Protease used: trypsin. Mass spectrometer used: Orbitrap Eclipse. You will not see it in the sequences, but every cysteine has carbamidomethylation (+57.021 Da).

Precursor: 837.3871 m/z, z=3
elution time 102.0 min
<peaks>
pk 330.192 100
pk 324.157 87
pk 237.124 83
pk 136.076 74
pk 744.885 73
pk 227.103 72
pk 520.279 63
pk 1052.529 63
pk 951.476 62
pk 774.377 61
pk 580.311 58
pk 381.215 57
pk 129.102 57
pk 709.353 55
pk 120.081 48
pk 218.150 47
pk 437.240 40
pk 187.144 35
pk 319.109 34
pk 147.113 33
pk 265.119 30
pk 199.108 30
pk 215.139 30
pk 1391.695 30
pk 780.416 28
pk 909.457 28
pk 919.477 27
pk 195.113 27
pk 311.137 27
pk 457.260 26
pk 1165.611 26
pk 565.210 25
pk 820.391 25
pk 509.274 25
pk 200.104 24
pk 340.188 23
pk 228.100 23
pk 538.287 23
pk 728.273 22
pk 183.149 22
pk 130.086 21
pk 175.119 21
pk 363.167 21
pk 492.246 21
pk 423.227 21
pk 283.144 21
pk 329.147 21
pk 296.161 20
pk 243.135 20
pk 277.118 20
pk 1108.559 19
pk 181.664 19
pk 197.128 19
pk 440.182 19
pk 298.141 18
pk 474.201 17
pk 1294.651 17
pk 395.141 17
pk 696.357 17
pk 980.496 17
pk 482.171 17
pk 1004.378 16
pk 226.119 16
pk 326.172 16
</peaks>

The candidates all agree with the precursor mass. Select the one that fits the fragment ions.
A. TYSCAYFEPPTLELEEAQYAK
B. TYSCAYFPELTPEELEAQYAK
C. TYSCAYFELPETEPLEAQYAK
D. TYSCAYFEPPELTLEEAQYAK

Candidate D: TYSCAYFEPPELTLEEAQYAK. Ion types: b and y; matched: 12 for A, 10 for B, 9 for C and 14 for D.

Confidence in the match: 99%
Fragment annotation: 324.157 is a3, 237.124 is a2, 136.076 is imm. Y, 744.885 is y13++, 227.103 is int. EP, 1052.529 is y9, 951.476 is y8, 580.311 is y5, 381.215 is y3, 129.102 is y1-H2O, 709.353 is y6, 120.081 is imm. F, 218.150 is y2, 437.240 is int. PPEL, 187.144 is int. LT-CO, 319.109 is int. SCA, 147.113 is y1, 265.119 is b2, 199.108 is int. EP-CO, 215.139 is int. LT, 1391.695 is y12, 195.113 is int. PP, 311.137 is int. YF, 1165.611 is y10, 565.210 is b5-H2O, 820.391 is y7-H2O, 509.274 is y4, 200.104 is int. AQ, 340.188 is int. PEL, 538.287 is int. PPELT, 728.273 is b6-H2O, 130.086 is y1-NH3, 363.167 is int. AQY, 492.246 is y4-NH3, 283.144 is int. YF-CO, 329.147 is int. EAQ, 243.135 is int. EL, 277.118 is int. FE, 197.128 is int. LT-H2O, 440.182 is int. YFE, 1294.651 is y11, 395.141 is int. CAY, 696.357 is y12++, 482.171 is int. YSCA, 1004.378 is b8-H2O